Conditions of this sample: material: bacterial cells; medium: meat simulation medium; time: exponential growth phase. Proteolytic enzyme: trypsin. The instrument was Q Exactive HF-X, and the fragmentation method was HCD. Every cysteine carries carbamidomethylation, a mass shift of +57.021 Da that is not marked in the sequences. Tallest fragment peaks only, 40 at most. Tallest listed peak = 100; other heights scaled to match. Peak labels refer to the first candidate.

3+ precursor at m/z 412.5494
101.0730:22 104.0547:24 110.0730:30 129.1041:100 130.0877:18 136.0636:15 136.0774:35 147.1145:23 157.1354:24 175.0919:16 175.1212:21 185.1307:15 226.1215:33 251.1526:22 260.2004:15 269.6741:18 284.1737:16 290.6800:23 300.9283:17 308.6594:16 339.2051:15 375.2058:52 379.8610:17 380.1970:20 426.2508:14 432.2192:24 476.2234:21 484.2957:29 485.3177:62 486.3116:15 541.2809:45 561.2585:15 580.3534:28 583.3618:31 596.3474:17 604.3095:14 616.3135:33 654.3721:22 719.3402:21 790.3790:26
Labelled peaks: 147.11 -> y1, 260.20 -> y2, 485.32 -> y4, 476.22 -> b4, 130.09 -> y1-NH3, 596.35 -> y5-NH3, 104.05 -> imm. M
First choice: KMSEM[+15.9949]QPQLK [likely]; else KM[+15.9949]SEMQPQLK [long shot]
The site of the modification is ambiguous.
From protein: Membrane protein insertase YidC (yidC, A0AAW9JVY3) | Species: Carnobacterium maltaromaticum